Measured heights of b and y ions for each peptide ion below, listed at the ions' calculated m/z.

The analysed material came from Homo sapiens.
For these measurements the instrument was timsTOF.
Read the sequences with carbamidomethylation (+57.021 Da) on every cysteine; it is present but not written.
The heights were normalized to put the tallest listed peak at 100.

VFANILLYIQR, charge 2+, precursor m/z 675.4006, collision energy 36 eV
247.144 33 b2
303.178 24 y2
318.181 22 b3
432.224 29 b4
545.308 9 b5
579.325 45 y4
658.392 25 b6
692.409 100 y5
805.493 64 y6
918.577 32 y7
934.540 15 b8
1032.620 41 y8
1103.657 24 y9
1250.726 17 y10

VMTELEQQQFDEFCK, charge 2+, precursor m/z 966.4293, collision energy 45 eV
307.143 67 y2
454.212 44 y3
574.291 54 b5
583.254 100 y4
698.281 55 y5
703.333 8 b6
845.350 22 y6
959.450 38 b8
973.408 27 y7
1101.467 31 y8
1358.568 33 y10
1471.652 8 y11

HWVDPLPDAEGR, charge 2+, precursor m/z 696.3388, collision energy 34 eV
232.140 67 y2
324.146 48 b2
423.214 55 b3
432.220 54 y4
538.241 100 b4
635.294 38 b5
644.300 54 y6
748.378 33 b6
854.437 78 y8
960.457 50 b8
969.464 30 y9
1068.532 20 y10
1254.611 27 y11

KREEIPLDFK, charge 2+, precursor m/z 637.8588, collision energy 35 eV
294.181 100 y2
409.208 28 y3
414.246 42 b3
522.292 33 y4
543.289 26 b4
619.345 42 y5
656.373 50 b5
753.425 25 b6
861.472 46 y7
866.509 23 b7
981.536 84 b8
990.514 26 y8
1128.605 23 b9

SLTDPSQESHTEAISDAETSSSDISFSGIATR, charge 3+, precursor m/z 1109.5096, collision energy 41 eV
347.204 54 y3
417.198 61 b4
592.265 46 b11^2+
604.341 88 y6
729.341 56 b7
748.847 100 b14^2+
751.410 70 y7
779.373 59 y15^2+
792.363 41 b15^2+
838.442 49 y8
849.876 66 b16^2+
949.916 71 b18^2+
951.526 26 y9
972.463 64 y19^2+
1000.440 47 b19^2+
1043.956 52 b20^2+
1066.553 89 y10
1130.988 40 b22^2+
1153.585 20 y11
1188.501 35 b23^2+
1245.044 62 b24^2+
1327.649 28 y13
1383.602 58 b13
1490.662 39 b29^2+
1496.686 28 b14

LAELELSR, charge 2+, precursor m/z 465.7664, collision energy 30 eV
262.151 54 y2
314.171 88 b3
375.235 64 y3
504.278 75 y4
617.362 93 y5
746.404 100 y6
817.441 67 y7

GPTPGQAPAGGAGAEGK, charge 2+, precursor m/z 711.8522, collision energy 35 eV
461.235 100 y5
609.299 78 b7
646.315 87 y8
706.352 68 b8
814.405 73 y10
885.442 66 y11
1090.528 44 b14
1167.575 45 y14

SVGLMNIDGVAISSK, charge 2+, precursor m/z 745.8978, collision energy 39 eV
244.129 47 b3
321.177 74 y3
357.213 27 b4
434.261 63 y4
488.254 100 b5
505.298 74 y5
602.297 42 b6
661.388 24 y7
715.381 30 b7
776.415 90 y8
830.408 75 b8
889.499 37 y9
1003.542 44 y10
1134.582 42 y11
1304.688 32 y13

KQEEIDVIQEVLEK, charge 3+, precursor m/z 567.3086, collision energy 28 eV
276.155 20 y2
373.208 67 y6^2+
386.203 20 b3
389.239 40 y3
488.308 48 y4
617.350 80 y5
628.330 100 b5
743.357 56 b6
745.409 44 y6
842.425 47 b7
858.493 65 y7
955.509 33 b8
957.562 39 y8

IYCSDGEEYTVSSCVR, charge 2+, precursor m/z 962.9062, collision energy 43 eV
277.155 50 b2
434.218 75 y3
608.282 38 y5
639.244 50 b5
707.350 73 y6
808.398 100 y7
825.308 54 b7
971.461 85 y8
1100.504 52 y9
1286.568 45 y11